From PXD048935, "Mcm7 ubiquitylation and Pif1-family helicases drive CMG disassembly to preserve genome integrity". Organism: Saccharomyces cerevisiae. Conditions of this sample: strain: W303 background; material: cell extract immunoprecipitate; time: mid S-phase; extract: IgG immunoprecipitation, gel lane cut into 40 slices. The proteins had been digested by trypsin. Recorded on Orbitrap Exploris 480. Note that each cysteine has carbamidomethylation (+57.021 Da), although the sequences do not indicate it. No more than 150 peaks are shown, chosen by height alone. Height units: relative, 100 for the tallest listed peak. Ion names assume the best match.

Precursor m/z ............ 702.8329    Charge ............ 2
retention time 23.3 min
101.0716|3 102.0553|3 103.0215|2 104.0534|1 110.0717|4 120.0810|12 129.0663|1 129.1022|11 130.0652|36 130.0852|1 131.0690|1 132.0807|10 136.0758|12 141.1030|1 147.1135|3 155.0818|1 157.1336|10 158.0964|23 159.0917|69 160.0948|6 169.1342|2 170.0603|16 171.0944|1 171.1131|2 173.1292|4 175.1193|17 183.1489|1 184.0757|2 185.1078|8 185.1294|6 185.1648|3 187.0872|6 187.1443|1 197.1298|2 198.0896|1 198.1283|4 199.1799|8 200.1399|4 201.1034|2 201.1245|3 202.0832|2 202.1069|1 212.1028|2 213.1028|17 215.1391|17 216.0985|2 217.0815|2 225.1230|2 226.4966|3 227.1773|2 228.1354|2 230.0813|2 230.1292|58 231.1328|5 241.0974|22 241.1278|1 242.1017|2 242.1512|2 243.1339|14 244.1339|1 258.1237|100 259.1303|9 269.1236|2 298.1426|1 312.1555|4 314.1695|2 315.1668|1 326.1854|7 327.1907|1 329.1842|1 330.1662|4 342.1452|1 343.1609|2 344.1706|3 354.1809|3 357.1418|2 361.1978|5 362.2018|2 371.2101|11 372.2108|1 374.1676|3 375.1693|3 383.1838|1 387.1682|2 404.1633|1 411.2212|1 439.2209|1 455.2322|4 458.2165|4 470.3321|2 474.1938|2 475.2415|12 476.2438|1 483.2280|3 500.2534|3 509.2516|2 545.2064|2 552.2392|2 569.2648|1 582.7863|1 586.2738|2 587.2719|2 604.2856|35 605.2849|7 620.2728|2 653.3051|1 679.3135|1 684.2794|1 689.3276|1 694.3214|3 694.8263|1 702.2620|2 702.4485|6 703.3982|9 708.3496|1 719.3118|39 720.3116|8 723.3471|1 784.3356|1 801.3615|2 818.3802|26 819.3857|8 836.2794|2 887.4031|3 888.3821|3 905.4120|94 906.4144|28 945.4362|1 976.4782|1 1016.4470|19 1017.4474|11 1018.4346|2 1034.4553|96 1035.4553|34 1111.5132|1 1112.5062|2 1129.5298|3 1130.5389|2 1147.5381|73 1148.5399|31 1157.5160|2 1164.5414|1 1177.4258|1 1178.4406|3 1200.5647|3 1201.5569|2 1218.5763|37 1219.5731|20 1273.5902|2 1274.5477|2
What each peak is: 258.1237 [b2], 1034.4553 [y8], 905.4120 [y7], 1147.5381 [y9], 159.0917 [Imm-W], 230.1292 [a2], 719.3118 [y5], 1218.5763 [y10], 604.2856 [y4], 1035.4553 [y8 isotope], 1148.5399 [y9 isotope], 906.4144 [y7 isotope], 818.3802 [y6], 1219.5731 [y10 isotope], 1016.4470 [y8-H2O], 215.1391 [internal-IE-CO], 175.1193 [y1], 243.1339 [internal-IE], 475.2415 [y3], 1017.4474 [y8-H2O isotope], 371.2101 [b3], 157.1336 [internal-AI-CO], 819.3857 [y6 isotope], 720.3116 [y5 isotope], 605.2849 [y4 isotope], 185.1294 [internal-AI], 160.0948 [Imm-W isotope], 361.1978 [y2], 231.1328 [a2 isotope], 458.2165 [y3-NH3], 312.1555 [internal-IES-H2O], 330.1662 [internal-IES], 694.3214 [precursor-NH3++], 1129.5298 [y9-H2O], 887.4031 [y7-H2O], 1200.5647 [y10-H2O], 500.2534 [b4], 344.1706 [y2-NH3], 888.3821 [y7-NH3], 102.0553 [Imm-E], 801.3615 [y6-NH3], 586.2738 [y4-H2O], 225.1230 [internal-IE-H2O], 1130.5389 [y9-H2O isotope], 217.0815 [internal-ES], 314.1695 [internal-AIE], 362.2018 [y2 isotope], 476.2438 [y3 isotope], 372.2108 [b3 isotope], 694.8263 [precursor-NH3++ isotope]
What it could be:
1. WAIESVDENWR 0.99
Elemental formula: C63H89N17O20
Error: +3.0 ppm
Matched intensity: 72%
Bonds covered: 10 of 10
Source protein: DNA topoisomerase 1 (TOP1, P04786)
Location: 758-768
Species: Saccharomyces cerevisiae
Neutral mass: 1403.651 Da